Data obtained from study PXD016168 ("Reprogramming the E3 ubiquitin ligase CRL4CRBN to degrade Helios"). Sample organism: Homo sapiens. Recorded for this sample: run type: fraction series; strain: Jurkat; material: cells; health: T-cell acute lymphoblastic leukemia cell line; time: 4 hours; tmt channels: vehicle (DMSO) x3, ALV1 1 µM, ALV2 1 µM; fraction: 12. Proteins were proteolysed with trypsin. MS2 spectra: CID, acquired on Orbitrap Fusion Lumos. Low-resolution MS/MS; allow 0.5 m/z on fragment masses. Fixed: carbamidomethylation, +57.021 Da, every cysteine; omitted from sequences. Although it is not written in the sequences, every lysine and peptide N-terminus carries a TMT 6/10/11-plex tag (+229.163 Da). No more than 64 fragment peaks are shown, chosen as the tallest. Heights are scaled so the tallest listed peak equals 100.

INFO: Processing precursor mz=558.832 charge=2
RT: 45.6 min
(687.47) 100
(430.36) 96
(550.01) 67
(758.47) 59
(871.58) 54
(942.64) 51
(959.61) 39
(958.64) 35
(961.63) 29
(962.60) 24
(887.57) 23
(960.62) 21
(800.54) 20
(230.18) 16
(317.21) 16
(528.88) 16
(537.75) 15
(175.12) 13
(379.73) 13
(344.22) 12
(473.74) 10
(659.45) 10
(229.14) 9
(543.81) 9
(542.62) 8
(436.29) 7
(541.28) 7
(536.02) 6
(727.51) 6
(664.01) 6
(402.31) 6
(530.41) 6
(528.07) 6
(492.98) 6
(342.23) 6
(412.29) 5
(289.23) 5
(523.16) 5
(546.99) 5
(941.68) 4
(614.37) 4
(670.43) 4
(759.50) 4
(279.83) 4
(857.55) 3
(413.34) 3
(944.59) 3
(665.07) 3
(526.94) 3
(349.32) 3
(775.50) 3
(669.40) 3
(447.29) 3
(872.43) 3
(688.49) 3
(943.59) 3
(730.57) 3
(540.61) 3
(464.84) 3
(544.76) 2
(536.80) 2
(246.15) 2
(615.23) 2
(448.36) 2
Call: SIQEALAR
Match confidence: 0.99
PTMs: only the fixed ones
Molecular formula: C45[13C]4H86N13[15N]O15
Matched intensity: 59%
Bond coverage: 5 of 7
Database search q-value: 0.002
Protein match: Zinc finger CCCH-type with G patch domain-containing protein (ZGPAT, Q8N5A5)
Taxon: Homo sapiens
Measured neutral mass: 1115.649 Da
Order not shown by the fragments: Q3-A5
Interpreted peaks: 175.12 [y1]; 229.14 [y2-NH3]; 246.15 [y2]; 289.23 [a1]; 317.21 [b1]; 342.23 [y3-NH3]; 344.22 [y6^2]; 402.31 [a2]; 430.36 [y4 or b2]; 530.41 [a3]; 550.01 [precursor-H2O^2]; 659.45 [a4]; 687.47 [y6]; 688.49 [y6 13C]; 758.47 [b5]; 759.50 [b5 13C]; 800.54 [y7]; 871.58 [b6]; 872.43 [b6 13C]; 942.64 [b7]; 943.59 [b7 13C]